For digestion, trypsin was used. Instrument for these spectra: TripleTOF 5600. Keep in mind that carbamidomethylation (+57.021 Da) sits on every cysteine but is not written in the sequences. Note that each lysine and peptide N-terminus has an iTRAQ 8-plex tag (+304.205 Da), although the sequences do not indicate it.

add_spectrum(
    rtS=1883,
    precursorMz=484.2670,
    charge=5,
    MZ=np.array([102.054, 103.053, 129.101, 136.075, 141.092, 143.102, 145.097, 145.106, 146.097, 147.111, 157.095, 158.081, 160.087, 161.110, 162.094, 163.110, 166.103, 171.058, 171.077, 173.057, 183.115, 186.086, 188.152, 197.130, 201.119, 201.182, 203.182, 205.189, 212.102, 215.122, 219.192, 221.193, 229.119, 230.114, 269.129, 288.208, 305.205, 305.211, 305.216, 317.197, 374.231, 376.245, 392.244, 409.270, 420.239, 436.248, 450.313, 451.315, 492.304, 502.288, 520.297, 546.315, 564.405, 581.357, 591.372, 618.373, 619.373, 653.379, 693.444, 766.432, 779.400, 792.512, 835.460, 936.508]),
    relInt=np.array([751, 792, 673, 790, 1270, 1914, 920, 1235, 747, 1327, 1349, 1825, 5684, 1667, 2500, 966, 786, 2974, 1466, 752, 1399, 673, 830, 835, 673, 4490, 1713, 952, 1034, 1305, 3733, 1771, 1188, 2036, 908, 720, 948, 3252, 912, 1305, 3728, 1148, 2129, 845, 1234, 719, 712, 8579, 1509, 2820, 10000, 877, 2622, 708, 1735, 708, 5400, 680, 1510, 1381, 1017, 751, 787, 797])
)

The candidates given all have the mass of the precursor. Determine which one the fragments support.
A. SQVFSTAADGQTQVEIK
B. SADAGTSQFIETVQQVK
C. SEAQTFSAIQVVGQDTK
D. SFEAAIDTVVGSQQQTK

Option A: SQVFSTAADGQTQVEIK.

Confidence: very strong
Fragment ions: 102.054 imm. E | 305.211 tag ion | 392.244 b1 | 451.315 y1 | 492.304 a2 | 502.288 b2-18 | 520.297 b2 | 564.405 y2 | 591.372 a3 | 619.373 b3 | 693.444 y3 | 766.432 b4 | 792.512 y4 | 835.460 b5-18 | 936.508 b6-18